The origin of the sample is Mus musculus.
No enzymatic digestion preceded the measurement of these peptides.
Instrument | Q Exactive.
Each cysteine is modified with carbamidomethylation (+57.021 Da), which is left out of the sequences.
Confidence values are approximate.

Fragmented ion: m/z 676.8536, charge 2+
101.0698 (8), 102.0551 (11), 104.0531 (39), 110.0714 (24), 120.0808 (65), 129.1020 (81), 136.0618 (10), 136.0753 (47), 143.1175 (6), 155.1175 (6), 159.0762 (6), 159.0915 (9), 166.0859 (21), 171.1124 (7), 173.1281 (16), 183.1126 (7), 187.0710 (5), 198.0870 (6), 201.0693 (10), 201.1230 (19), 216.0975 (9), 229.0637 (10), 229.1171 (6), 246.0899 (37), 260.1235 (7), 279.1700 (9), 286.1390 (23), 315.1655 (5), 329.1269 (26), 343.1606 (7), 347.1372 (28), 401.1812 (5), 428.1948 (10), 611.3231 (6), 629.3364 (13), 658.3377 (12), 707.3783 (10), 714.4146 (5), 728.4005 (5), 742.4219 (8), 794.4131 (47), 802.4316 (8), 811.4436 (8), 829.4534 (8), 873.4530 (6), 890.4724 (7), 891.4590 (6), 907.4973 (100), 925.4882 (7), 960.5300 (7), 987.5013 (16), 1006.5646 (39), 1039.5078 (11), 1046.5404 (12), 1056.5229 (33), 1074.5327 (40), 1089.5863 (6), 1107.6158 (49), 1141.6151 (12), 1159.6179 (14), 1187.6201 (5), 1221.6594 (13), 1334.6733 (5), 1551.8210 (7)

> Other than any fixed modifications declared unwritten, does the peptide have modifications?
No, nothing to report.

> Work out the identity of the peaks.
104.05 (imm M), 120.08 (imm F), 166.09 (y(1)), 173.13 (int. TV-28), 183.11 (int. TV-18), 198.09 (int. NT-18), 201.12 (int. TV), 216.10 (int. NT), 229.06 (b(2)-17), 246.09 (b(2)), 279.17 (y(2)), 315.17 (int. NTV), 329.13 (b(3)-18), 347.14 (b(3)), 428.19 (b(4)-18), 707.38 (y(6)), 794.41 (y(7)), 873.45 (b(8)), 890.47 (y(8)-17), 907.50 (y(8)), 987.50 (b(9)), 1006.56 (y(9)), 1046.54 (a(10)), 1056.52 (b(10)-18), 1074.53 (b(10)), 1107.62 (y(10)), 1159.62 (a(11)), 1187.62 (b(11)), 1221.66 (y(11))

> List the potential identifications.
MNTVLSRANSLF
Probability: 99%

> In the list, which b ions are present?
b2, b3, b8, b9, b10 and b11.

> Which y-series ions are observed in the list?
y1, y2, y6, y7, y8, y9, y10 and y11.

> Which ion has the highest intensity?
m/z 907.4973 is y(8): the last 8 residues (LSRANSLF), charge 1+.